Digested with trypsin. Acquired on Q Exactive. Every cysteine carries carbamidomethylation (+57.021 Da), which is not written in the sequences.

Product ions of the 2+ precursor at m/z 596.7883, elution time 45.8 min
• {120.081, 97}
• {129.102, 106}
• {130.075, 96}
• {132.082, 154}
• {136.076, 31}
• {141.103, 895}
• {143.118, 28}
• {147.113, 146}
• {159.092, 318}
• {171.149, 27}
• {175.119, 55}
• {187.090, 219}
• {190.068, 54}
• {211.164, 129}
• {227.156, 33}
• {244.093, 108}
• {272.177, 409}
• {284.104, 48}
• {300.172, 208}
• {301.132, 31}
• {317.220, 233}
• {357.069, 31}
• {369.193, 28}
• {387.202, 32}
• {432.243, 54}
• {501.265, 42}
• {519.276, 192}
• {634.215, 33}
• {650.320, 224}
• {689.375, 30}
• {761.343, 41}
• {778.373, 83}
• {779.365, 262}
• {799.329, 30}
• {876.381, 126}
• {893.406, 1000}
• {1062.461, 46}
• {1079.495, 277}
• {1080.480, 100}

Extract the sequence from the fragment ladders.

The 2+ precursor at m/z 596.7883 corresponds to a neutral mass of 1191.562 Da.

The y series goes from the C-terminus, and its starting value is water plus a proton (19.018):
y1 147.113: +128.095 = K
y3 317.220: +170.107 = a gap that may be A + V, or G + L/I (this step gives no order)
y4 432.243: +115.023 = D
y5 519.276: +87.033 = S
y6 650.320: +131.044 = M
y7 779.365: +129.045 = E
y8 893.406: +114.041 = N
y9 1079.495: +186.089 = W
What is left from the last y ion to MH+: 113.07 = L/I

Putting the steps together: LWNEMSD[gap 170.107]K. This is not a full sequence. Leu and Ile weigh the same, so both are written L.

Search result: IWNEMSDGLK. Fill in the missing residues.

170.107 Da is GL, whose residues add up to 170.106.
Total: 1191.559 Da calculated, 1191.562 Da from the precursor.

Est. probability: 0.99
Assignments:
y1-H2O: 129.10
y1: 147.11
Imm-W: 159.09
internal NE: 244.09
a2: 272.18
b2: 300.17
internal WN: 301.13
y3: 317.22
y4: 432.24
y5-H2O: 501.27
y5: 519.28
y6: 650.32
y7: 779.37
y8-NH3: 876.38
y8: 893.41
y9-NH3: 1062.46
y9: 1079.50